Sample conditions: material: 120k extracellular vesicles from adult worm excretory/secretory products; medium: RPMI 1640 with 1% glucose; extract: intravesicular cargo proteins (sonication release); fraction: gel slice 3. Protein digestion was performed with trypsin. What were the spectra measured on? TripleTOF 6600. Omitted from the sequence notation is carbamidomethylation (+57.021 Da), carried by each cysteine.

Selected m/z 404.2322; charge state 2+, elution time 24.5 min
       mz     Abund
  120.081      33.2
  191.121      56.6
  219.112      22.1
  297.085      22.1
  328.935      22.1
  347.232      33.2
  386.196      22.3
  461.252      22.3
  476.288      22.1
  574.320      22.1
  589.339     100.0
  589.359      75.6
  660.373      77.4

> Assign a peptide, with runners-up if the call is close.
FALELSK
Estimated probability: 99%

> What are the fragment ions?
660.373  y6
589.359  y5
191.121  a2
120.081  imm F
347.232  y3
461.252  b4
219.112  b2
476.288  y4
574.320  b5